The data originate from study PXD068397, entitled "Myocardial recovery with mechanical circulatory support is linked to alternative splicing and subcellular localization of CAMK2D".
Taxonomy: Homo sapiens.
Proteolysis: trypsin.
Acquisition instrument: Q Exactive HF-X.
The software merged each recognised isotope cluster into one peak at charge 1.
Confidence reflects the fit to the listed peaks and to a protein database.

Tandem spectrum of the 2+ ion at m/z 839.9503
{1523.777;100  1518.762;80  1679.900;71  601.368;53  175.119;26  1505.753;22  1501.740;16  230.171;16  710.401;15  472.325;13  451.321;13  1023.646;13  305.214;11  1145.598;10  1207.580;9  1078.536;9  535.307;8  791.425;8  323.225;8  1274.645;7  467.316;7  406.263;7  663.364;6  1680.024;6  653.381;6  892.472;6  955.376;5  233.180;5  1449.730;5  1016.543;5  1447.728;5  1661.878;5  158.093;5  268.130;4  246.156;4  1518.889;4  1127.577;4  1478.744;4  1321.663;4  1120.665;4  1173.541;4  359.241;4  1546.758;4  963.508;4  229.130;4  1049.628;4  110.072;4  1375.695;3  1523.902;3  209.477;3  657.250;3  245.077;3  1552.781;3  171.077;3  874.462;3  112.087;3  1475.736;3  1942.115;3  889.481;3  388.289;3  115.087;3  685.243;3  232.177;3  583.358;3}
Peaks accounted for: {"175.119": "y1 +R", "246.156": "y2 +A", "359.241": "y3 +L", "472.325": "y4 +L", "601.368": "y5 +Q(deam)", "1016.543": "y9", "406.263": "b1 +(tmtpro)-T", "535.307": "b2 +E", "663.364": "b3 +Q", "791.425": "b4 +Q", "892.472": "b5 +T", "963.508": "b6 +A", "1078.536": "b7 +D", "1207.580": "b8 +Q(deam)", "158.093": "y1-NH3", "229.130": "y2-NH3", "1127.577": "y10-NH3", "874.462": "b5-H2O", "112.087": "immonium R-NH3", "305.214": "cleaved tag"}
Candidate peptides:
1. (tmtpro)-TEQQTADQ(deam)LLAR: very strong
Formula: C64[13C]7H120N18[15N]2O26
Precursor mass error: +0.1 ppm
Cleavages seen: 11 of 11
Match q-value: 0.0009